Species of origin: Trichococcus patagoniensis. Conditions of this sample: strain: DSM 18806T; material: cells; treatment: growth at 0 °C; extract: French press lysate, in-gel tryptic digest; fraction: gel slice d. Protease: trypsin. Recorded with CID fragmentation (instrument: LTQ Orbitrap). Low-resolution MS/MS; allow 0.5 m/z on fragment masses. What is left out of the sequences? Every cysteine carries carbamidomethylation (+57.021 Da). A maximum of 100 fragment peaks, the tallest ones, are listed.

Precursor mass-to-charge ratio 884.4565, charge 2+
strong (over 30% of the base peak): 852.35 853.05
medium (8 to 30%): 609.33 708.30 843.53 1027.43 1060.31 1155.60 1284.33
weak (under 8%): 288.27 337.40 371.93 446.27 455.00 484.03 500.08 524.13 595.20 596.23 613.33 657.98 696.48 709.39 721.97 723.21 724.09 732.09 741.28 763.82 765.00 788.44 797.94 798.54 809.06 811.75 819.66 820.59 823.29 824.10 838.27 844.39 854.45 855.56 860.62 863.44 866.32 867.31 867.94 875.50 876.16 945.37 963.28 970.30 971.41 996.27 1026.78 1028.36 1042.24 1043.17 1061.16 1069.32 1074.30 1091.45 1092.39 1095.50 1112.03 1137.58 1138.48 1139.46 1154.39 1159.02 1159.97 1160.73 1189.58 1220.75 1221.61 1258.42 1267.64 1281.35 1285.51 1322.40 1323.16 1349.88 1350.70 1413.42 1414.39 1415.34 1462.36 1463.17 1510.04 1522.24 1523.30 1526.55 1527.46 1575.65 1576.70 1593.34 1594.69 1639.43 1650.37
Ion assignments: 609.33 [y5], 708.30 [y6 +V], 823.29 [y7 +D], 970.30 [y8 +M(+15.99)], 1027.43 [y9 +G], 1155.60 [y10 +Q], 1284.33 [y11 +E], 1413.42 [y12 +E], 1526.55 [y13 +L], 763.82 [y13++], 613.33 [b5], 741.28 [b6 +Q], 1060.31 [b9 +GM(+15.99)D], 1322.40 [b11 +VY], 1138.48 [y10-NH3], 595.20 [b5-H2O], 596.23 [b5-NH3], 723.21 [b6-H2O], 875.50 [parent-H2O++], 709.39 [y6 iso1], 824.10 [y7 iso1], 1028.36 [y9 iso1], 1061.16 [b9 iso1], 1139.46 [y10-NH3 iso1], 1285.51 [y11 iso1], 1414.39 [y12 iso1], 1527.46 [y13 iso1]
Call: KILEEQGM(+15.99)DVYSLAR
Match confidence: 99%
Other contenders: n/a
Mods: oxidation on M8 | Calculated mass: 1766.8873 Da | Mass error: +6.3 ppm | Share of listed intensity explained: 34% | Bonds covered: 10 of 14 | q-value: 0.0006 | Observed mass: 1766.898 Da